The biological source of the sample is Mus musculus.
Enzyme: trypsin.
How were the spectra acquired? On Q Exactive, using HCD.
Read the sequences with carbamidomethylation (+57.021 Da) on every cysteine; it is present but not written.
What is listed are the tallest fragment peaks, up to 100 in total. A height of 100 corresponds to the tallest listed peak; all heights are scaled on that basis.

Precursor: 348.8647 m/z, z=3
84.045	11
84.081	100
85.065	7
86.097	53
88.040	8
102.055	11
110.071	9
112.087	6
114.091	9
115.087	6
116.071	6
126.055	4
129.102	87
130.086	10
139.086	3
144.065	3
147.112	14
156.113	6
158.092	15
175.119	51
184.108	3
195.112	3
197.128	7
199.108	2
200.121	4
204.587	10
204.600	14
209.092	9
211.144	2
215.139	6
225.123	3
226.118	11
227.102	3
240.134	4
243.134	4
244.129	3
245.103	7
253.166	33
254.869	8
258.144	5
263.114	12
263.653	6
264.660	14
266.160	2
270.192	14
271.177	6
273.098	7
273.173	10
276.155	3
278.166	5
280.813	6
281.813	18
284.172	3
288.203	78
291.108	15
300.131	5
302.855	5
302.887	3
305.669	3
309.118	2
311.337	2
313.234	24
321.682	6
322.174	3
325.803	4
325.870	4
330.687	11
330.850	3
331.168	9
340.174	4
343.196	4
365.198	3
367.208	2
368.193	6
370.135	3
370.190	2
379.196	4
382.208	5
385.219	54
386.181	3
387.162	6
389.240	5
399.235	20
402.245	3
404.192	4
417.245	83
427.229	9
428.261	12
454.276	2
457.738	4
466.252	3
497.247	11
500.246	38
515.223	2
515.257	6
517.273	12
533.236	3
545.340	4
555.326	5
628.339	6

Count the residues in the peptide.
Residue count: 8.

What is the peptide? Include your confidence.
LRDDKELR
Confidence: near certain, 99%
Alternative assignments: none

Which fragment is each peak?
imm. K-NH3 = 84.081 | y3 = 417.245 | y2 = 288.203 | b3 = 385.219 | imm. L/I = 86.097 | y1 = 175.119 | b4 = 500.246 | b2-NH3 = 253.166 | y3-H2O = 399.235 | y1-NH3 = 158.092 | b2 = 270.192 | y4-NH3^2+ = 264.660 | imm. E-H2O = 84.045 | y5^2+ = 330.687 | imm. E = 102.055 | y4^2+ = 273.173 | b7-NH3^2+ = 427.229 | imm. D = 88.040 | b5 = 628.339 | y5-H2O^2+ = 321.682 | internal-EL-CO = 215.139 | internal-RDDK = 515.257 | internal-RDD = 387.162 | y2-NH3 = 271.177 | imm. R-NH3 = 112.087 | b3-NH3 = 368.193 | internal-KE = 258.144 | b6^2+ = 379.196 | internal-EL = 243.134 | y7-NH3^2+ = 457.738 | y3-H2O^2+ = 200.121 | y4 = 545.340 | internal-KE-H2O = 240.134 | y5-NH3^2+ = 322.174 | y7^2+ = 466.252 | internal-EL-H2O = 225.123 | internal-DK = 244.129 | b5-H2O^2+ = 305.669 | b3-H2O^2+ = 184.108 | b6-H2O^2+ = 370.190 | b3-H2O = 367.208